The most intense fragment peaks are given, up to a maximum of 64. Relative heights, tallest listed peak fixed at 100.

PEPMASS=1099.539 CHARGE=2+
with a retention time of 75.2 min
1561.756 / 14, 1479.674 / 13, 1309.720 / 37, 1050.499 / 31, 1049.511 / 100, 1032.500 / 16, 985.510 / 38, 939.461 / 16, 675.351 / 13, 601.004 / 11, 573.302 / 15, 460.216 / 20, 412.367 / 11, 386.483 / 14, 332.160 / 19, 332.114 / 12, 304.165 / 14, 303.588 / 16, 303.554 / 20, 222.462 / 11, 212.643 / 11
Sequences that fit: {"W[+31.9898]LQLFEGSGVPYGPINNM[+15.9949]K": "35%"}
Assigned peaks: y9 (1049.51), b2 (332.16), b3 (460.22), b4 (573.30), b9 (1050.50), y9-64 (985.51), y9-17 (1032.50), y15-64 (1561.76), a2 (304.17)

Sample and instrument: The biological material was derived from Bos taurus. Conditions of this sample: strain: German Holstein; material: kidney cortex and medulla; medium: total mixed ration, 15% crude protein. Enzyme used for proteolysis: trypsin. These spectra were measured on Q Exactive HF.